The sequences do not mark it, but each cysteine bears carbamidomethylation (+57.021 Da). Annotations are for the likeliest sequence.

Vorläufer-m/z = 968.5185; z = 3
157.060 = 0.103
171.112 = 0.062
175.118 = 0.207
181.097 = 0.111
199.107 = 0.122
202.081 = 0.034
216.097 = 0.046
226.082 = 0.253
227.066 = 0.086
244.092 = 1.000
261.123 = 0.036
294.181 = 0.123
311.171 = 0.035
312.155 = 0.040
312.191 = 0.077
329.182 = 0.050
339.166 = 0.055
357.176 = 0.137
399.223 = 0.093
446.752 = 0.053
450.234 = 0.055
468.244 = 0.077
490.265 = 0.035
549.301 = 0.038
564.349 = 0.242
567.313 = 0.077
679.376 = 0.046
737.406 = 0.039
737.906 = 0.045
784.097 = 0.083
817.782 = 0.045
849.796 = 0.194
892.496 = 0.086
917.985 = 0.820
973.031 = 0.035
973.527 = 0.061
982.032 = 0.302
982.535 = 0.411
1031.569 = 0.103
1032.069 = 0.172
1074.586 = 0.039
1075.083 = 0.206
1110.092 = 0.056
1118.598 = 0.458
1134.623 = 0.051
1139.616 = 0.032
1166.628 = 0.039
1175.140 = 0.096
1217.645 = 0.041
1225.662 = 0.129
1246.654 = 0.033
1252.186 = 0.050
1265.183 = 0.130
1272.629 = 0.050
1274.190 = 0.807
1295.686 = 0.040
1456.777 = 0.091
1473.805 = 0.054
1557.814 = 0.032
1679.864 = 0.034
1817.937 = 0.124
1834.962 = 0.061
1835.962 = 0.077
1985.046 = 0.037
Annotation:
ion	m/z
PT-CO internal	171.112
y1	175.118
PT-H2O internal	181.097
PT internal	199.107
a2	216.097
b2-H2O	226.082
b2-NH3	227.066
b2	244.092
PY internal	261.123
IPT-H2O internal	294.181
IPT internal	312.191
a3	329.182
b3-H2O	339.166
b3	357.176
PTIS internal	399.223
y7 2+	446.752
KPYT internal	490.265
y4	564.349
y5	679.376
y12 2+	737.406
y12 2+ M+1	737.906
y22 3+	849.796
y7	892.496
y15 2+	917.985
y16-H2O 2+	973.031
y16-NH3 2+	973.527
y16 2+	982.032
y16 2+ M+1	982.535
y17 2+	1031.569
y17 2+ M+1	1032.069
y18 2+	1075.083
y19-NH3 2+	1110.092
y19 2+	1118.598
y9	1134.623
b11	1166.628
y20 2+	1175.140
y21 2+	1225.662
y22-H2O 2+	1265.183
y22 2+	1274.190
y12-NH3	1456.777
y12	1473.805
y13-NH3	1557.814
y15-NH3	1817.937
y15	1834.962
y15 M+1	1835.962
ID: [Acetyl]-SNIPTISSVKPYTPLELEGRDLYIR (highly likely, 85%)
Mods: acetylation on the N-terminus | Chemical formula: C131H211N33O41 | Mass error: -3.6 ppm | Matched intensity: 89% | Bond coverage: 16 of 24 | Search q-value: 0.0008 | Species: Flavobacterium johnsoniae | Neutral mass: 2902.534 Da

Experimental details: organism=Flavobacterium johnsoniae UW101. Sample details: strain: UW101; extract: SDS-PAGE gel bands, trypsin digest. The digestion used trypsin. Analysis was carried out on Orbitrap Fusion Lumos.